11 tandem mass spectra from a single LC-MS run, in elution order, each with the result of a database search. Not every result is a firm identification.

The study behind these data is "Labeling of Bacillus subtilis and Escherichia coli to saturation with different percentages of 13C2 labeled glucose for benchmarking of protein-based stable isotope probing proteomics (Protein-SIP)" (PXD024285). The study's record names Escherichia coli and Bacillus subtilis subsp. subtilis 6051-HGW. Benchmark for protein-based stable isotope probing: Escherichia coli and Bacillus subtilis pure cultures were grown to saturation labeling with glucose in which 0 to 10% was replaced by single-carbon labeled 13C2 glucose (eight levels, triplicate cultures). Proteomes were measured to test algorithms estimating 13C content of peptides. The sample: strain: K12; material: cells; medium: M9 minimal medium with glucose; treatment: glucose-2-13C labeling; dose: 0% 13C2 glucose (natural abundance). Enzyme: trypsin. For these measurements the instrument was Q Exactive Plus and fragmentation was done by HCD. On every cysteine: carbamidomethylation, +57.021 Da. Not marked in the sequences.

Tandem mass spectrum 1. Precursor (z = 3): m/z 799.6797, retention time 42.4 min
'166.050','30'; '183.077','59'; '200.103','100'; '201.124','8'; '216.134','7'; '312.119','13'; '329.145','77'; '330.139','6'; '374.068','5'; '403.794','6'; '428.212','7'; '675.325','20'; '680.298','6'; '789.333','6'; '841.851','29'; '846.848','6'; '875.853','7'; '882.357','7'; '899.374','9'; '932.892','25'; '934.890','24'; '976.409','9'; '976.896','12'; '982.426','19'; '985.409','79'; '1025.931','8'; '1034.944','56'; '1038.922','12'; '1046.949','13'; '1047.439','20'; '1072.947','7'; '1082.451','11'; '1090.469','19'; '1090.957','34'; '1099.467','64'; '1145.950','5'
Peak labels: 183.077 -> b2-NH3 | 200.103 -> b2 | 201.124 -> internal VT | 216.134 -> y2-H2O | 312.119 -> b3-NH3 | 329.145 -> b3 | 428.212 -> b4 | 841.851 -> y16++ | 899.374 -> y17++ | 934.890 -> y18++ | 976.409 -> y19-H2O++ | 976.896 -> y19-NH3++ | 985.409 -> y19++ | 1025.931 -> y20-H2O++ | 1034.944 -> y20++ | 1090.469 -> y21-H2O++ | 1090.957 -> y21-NH3++ | 1099.467 -> y21++
First choice: AQEVTADNNQQAASGAQPEQSKS and a calcium ion in place of two protons (+37.947 Da), position not fixed by the fragments, 40%

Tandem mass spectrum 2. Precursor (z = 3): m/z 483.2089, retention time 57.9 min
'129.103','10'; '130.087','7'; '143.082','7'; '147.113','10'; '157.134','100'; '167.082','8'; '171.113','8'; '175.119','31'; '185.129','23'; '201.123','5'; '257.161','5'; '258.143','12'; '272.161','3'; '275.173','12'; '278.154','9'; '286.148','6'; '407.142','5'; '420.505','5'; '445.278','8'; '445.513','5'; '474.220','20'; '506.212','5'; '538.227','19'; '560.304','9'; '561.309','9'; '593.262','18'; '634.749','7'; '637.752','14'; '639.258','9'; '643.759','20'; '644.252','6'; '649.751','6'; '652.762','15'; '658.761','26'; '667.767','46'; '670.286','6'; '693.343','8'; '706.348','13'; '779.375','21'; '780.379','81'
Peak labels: 171.113 -> b2 | 175.119 -> y1 | 258.143 -> b3 | 286.148 -> y2-H2O | 445.513 -> y12+++ | 639.258 -> y11++ | 658.761 -> y12-H2O++ | 667.767 -> y12++
First choice: IGSDAYNQGLSER and a calcium ion in place of two protons (+37.947 Da), position not fixed by the fragments, 40%

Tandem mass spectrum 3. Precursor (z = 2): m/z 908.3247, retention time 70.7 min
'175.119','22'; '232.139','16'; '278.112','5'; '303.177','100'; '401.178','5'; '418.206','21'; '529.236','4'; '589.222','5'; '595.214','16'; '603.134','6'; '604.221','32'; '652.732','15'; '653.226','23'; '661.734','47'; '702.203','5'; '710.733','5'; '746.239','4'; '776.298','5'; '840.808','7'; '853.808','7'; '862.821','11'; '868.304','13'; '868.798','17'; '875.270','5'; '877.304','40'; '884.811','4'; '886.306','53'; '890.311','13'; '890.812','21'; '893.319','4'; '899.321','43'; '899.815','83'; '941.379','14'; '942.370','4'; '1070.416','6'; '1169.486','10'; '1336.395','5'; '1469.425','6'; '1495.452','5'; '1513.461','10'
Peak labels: 175.119 -> y1 | 232.139 -> y2 | 278.112 -> b2 | 303.177 -> y3 | 401.178 -> y4-NH3 | 418.206 -> y4 | 529.236 -> y5-H2O | 710.733 -> y12-NH3++ | 746.239 -> b6 | 776.298 -> y7-H2O | 875.270 -> b7 | 899.321 -> parent-H2O++ | 899.815 -> parent-NH3++ | 941.379 -> y8 | 1070.416 -> y9 | 1169.486 -> y10 | 1495.452 -> b12-H2O | 1513.461 -> b12
First choice: NYTDDVEFSCEDAGR, carrying a calcium ion in place of two protons (+37.947 Da) at an undetermined site, 90%
Protein's organism: Escherichia coli

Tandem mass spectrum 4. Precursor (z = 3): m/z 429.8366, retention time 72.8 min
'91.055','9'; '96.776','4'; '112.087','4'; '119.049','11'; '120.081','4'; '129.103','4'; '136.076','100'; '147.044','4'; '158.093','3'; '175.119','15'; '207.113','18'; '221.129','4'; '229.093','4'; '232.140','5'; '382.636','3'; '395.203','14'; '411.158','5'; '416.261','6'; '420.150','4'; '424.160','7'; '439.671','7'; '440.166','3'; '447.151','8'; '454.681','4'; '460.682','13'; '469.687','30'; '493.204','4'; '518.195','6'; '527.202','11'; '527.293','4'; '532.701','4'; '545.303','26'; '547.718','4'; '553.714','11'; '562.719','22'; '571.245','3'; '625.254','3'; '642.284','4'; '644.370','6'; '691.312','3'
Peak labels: 112.087 -> immonium R-NH3 | 120.081 -> immonium F | 136.076 -> immonium Y | 158.093 -> y1-NH3 | 175.119 -> y1 | 207.113 -> a2 | 232.140 -> y2 | 382.636 -> y6-H2O++ | 395.203 -> y3 | 420.150 -> y7++ | 424.160 -> parent-NH3+++ | 460.682 -> y8-H2O++ | 469.687 -> y8++ | 518.195 -> y9-H2O++ | 527.202 -> y9++ | 553.714 -> y10-H2O++ | 562.719 -> y10++
First choice: YADVGSFDYGR plus a calcium ion in place of two protons (+37.947 Da), site not determined, 90%
Protein's organism: Escherichia coli

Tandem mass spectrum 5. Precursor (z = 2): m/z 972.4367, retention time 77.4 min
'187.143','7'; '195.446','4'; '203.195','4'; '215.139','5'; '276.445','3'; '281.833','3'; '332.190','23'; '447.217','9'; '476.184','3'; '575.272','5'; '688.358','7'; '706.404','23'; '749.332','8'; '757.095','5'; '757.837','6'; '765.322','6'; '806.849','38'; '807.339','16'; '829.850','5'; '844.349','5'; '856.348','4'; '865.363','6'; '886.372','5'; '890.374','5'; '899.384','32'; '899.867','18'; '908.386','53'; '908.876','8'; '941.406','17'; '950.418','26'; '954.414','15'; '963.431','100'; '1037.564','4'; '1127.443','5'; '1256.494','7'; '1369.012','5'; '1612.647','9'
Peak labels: 187.143 -> a2 | 215.139 -> b2 | 332.190 -> y3 | 447.217 -> y4 | 575.272 -> y5 | 688.358 -> y6 | 829.850 -> y14++ | 856.348 -> y15-H2O++ | 865.363 -> y15++ | 963.431 -> parent-H2O++ | 1127.443 -> b10 | 1256.494 -> b11 | 1612.647 -> b14
First choice: TLAEGQNVEFEIQDGQK, carrying a calcium ion in place of two protons (+37.947 Da) at an undetermined site, 40%

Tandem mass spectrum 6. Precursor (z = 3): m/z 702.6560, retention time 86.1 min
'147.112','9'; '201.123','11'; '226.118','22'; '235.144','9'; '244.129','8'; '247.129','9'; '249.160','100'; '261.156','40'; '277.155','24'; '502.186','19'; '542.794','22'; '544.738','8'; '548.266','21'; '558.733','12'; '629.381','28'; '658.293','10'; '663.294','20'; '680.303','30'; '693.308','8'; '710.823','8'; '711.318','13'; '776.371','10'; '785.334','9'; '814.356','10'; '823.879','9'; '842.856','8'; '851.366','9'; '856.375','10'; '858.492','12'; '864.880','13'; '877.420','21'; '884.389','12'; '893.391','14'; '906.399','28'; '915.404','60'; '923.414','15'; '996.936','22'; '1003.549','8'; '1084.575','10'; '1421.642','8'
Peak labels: 147.112 -> y1 | 244.129 -> y2-NH3 | 249.160 -> a2 | 261.156 -> y2 | 277.155 -> b2 | 548.266 -> y5 | 663.294 -> y6 | 776.371 -> y7 | 814.356 -> y15++ | 856.375 -> y16-NH3++ | 864.880 -> y16++ | 877.420 -> y8 | 906.399 -> y17-H2O++ | 915.404 -> y17++ | 996.936 -> y18++
First choice: LYTTNADGELITIDTADNK plus a calcium ion in place of two protons (+37.947 Da), site not determined, 90%
Protein's organism: Escherichia coli

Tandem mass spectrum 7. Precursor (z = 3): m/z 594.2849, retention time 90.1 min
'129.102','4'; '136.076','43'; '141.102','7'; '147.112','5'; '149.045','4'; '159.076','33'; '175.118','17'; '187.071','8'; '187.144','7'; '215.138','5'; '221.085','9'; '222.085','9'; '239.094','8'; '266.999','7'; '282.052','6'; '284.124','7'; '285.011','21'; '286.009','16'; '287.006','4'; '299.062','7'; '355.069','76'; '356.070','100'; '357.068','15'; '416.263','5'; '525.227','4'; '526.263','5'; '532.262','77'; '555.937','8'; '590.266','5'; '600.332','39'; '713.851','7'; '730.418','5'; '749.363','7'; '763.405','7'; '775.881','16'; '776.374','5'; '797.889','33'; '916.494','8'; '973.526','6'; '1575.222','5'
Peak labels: 159.076 -> a2 | 175.118 -> y1 | 187.071 -> b2 | 284.124 -> b3 | 416.263 -> y3 | 532.262 -> y14+++ | 555.937 -> y15+++ | 713.851 -> y12++ | 749.363 -> y13++ | 797.889 -> y14++
First choice: DAPASISVITQEDLQR plus a calcium ion in place of two protons (+37.947 Da), site not determined, 40%

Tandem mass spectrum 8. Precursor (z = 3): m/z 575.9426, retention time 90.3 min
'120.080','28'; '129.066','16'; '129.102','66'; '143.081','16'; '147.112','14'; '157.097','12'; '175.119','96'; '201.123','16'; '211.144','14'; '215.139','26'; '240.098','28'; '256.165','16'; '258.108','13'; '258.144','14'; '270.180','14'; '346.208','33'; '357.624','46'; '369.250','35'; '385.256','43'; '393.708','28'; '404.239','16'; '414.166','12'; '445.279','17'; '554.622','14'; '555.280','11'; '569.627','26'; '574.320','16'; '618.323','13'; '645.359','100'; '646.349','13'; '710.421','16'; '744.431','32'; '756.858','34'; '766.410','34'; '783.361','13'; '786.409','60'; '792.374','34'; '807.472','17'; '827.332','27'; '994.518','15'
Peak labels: 120.080 -> immonium F | 143.081 -> b2 | 175.119 -> y1 | 393.708 -> y7++ | 618.323 -> y5 | 756.858 -> y13++ | 783.361 -> y14-H2O++ | 786.409 -> y7 | 792.374 -> y14++ | 827.332 -> b8
First choice: AAAFEGELIPASQIDR, carrying a calcium ion in place of two protons (+37.947 Da) at an undetermined site, 40%

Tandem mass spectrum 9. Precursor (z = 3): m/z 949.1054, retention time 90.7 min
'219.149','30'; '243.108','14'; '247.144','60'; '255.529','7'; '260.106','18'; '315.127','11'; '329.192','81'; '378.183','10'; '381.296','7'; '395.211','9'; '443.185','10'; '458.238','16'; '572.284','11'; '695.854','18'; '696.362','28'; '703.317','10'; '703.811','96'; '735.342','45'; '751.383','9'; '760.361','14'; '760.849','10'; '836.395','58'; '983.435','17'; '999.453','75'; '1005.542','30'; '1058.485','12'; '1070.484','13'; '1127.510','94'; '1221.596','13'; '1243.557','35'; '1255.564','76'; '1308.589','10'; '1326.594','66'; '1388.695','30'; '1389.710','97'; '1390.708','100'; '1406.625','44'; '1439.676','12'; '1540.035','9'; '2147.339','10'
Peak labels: 243.108 -> internal GAN | 315.127 -> b4 | 329.192 -> y3 | 443.185 -> b5 | 458.238 -> y4 | 572.284 -> y5 | 735.342 -> y6 | 836.395 -> y7 | 983.435 -> b11-H2O | 999.453 -> y8 | 1058.485 -> b12 | 1070.484 -> y9 | 1127.510 -> y10 | 1243.557 -> b14 | 1255.564 -> y12 | 1308.589 -> y13-H2O | 1326.594 -> y13 | 1406.625 -> b15 | 1439.676 -> y14
First choice: AGN[Deamidated]AQTTGDLAGANYIAGAGAYTYNEPGR, 65% / AGNAQ[Deamidated]TTGDLAGANYIAGAGAYTYNEPGR, 25% / AGNAQTTGDLAGAN[Deamidated]YIAGAGAYTYNEPGR, 5%
Protein's organism: Escherichia coli

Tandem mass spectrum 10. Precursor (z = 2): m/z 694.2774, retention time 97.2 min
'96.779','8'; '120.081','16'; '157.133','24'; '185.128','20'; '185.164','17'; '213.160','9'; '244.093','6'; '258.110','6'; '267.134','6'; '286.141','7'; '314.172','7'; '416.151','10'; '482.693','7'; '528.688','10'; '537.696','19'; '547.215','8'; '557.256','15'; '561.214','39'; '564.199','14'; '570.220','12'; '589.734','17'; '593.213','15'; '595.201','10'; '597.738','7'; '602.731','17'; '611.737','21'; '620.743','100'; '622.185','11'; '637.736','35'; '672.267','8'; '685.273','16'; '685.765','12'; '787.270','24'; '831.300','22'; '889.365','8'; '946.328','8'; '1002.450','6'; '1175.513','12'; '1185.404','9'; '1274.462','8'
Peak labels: 120.081 -> immonium F | 157.133 -> a2 | 185.128 -> b2 | 267.134 -> y2 | 314.172 -> b3 | 557.256 -> b5 | 685.273 -> parent-H2O++ | 685.765 -> parent-NH3++ | 831.300 -> y6 | 946.328 -> y7 | 1185.404 -> y9-H2O | 1274.462 -> y10
First choice: IAEQDPNWETF and a calcium ion in place of two protons (+37.947 Da), position not fixed by the fragments, 90%
Protein's organism: Escherichia coli

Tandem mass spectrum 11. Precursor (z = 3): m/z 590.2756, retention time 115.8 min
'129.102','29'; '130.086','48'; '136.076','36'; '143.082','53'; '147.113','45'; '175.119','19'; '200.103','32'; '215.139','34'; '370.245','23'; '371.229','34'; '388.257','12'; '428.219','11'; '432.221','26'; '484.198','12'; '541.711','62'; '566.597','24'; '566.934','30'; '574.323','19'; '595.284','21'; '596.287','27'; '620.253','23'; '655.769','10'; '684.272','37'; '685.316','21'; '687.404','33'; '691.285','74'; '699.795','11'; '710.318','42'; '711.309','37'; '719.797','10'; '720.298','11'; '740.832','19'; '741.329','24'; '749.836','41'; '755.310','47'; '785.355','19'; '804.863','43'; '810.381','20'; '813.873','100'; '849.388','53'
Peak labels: 129.102 -> y1-H2O | 130.086 -> y1-NH3 | 143.082 -> b2 | 147.113 -> y1 | 200.103 -> b3 | 370.245 -> y3-H2O | 371.229 -> y3-NH3 | 388.257 -> y3 | 566.597 -> y16+++ | 566.934 -> y16+++ isotope | 574.323 -> y5 | 685.316 -> y12++ | 687.404 -> y6 | 740.832 -> y13-H2O++ | 741.329 -> y13-NH3++ | 749.836 -> y13++ | 785.355 -> y14++ | 804.863 -> y15-H2O++ | 813.873 -> y15++ | 849.388 -> y16++
First choice: AAGAELVGMEDLADQIK with a calcium ion in place of two protons (+37.947 Da) (unlocalised), 90%
Protein's organism: Escherichia coli